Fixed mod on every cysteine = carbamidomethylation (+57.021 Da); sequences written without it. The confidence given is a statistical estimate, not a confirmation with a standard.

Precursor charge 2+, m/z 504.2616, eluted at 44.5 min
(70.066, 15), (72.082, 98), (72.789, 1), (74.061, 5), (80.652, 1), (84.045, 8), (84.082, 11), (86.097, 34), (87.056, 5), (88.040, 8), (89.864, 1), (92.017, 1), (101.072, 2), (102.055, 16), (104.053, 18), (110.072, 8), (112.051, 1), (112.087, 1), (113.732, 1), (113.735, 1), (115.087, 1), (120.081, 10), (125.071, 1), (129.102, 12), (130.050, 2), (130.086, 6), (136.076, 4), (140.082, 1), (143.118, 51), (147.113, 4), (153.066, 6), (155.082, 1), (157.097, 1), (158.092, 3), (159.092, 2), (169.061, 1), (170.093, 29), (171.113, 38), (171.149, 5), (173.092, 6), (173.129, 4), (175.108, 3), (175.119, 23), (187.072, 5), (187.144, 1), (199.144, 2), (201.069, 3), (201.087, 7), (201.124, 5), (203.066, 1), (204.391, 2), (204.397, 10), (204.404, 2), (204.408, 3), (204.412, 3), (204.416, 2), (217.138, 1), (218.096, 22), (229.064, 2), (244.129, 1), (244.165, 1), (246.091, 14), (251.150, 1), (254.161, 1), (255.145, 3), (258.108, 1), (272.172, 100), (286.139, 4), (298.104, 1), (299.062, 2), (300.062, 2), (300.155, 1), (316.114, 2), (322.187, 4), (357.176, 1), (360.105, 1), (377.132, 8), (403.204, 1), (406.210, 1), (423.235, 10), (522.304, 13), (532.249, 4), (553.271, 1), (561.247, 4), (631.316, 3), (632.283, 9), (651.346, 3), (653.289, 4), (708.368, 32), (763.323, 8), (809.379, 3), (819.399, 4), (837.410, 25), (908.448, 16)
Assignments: 175.119 y1, 322.187 y2, 423.235 y3, 522.304 y4, 651.346 y5, 708.368 y6, 837.410 y7, 908.448 y8, 171.113 b2, 300.155 b3, 357.176 b4, 158.092 y1-NH3, 406.210 y3-NH3, 819.399 y7-H2O, 143.118 a2, 169.061 internal EG-H2O, 173.092 internal AE-CO, 173.129 internal VT-CO, 187.072 internal EG, 201.087 internal AE, 201.124 internal VT, 258.108 internal AEG, 286.139 internal GEV, 298.104 internal EGE-H2O, 316.114 internal EGE, 72.082 imm. V, 74.061 imm. T, 84.045 imm. E-H2O, 102.055 imm. E, 112.087 imm. R-NH3, 120.081 imm. F
Call: VAEGEVTFR (0.99)
Mods: none | Formula: C44H70N12O15 | Precursor mass error: +0.3 ppm | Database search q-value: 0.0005 | Neutral mass: 1006.509 Da | Termini: one end was not made by the enzyme

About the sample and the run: The proteins had been digested by trypsin. Instrument = Q Exactive.